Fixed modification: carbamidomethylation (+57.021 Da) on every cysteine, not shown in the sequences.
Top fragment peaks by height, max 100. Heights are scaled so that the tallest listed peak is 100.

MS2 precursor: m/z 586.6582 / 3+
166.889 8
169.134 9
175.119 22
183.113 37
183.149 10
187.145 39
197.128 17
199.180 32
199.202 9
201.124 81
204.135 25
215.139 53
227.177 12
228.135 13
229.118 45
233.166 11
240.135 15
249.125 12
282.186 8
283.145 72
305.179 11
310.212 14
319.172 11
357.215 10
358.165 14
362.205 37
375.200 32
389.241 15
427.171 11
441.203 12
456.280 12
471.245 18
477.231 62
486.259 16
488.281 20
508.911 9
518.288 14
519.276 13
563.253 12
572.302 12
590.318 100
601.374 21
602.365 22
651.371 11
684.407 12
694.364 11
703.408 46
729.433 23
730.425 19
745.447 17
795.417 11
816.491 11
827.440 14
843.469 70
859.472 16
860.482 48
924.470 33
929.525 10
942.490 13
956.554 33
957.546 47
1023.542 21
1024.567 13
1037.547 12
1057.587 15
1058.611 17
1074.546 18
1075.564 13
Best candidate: EVVEKVEEIIIDGTGK
Confidence in the match: 0.99
PTMs: none | Elemental formula: C77H132N18O28 | Bond coverage: 9 of 15 | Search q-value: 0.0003
Annotated peaks: a(2) (201.124), y(2) (204.135), b(2) (229.118), y(3) (305.179), internal-VEK (357.215), y(4) (362.205), internal-VVEK (456.280), internal-VEEI (471.245), y(5) (477.231), internal-EKVE (486.259), b(9)-H2O^2+ (519.276), y(6)-H2O (572.302), y(6) (590.318), y(12)^2+ (651.371), y(7) (703.408), b(7)-H2O (795.417), y(8) (816.491), b(8)-H2O (924.470), b(8) (942.490), b(9)-H2O (1037.547)

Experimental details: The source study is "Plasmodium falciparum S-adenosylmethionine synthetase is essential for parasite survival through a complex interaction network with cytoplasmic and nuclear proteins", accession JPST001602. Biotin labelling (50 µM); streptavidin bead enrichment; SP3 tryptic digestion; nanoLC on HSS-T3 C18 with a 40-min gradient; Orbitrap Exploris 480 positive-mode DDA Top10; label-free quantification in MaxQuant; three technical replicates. Experimental condition: organism: Plasmodium falciparum; strain: NF54; extract: streptavidin pull-down of biotinylated proteins; method: nanoLC-MS/MS Orbitrap Exploris 480 DDA positive mode. Protease used: trypsin. Fragmented using HCD.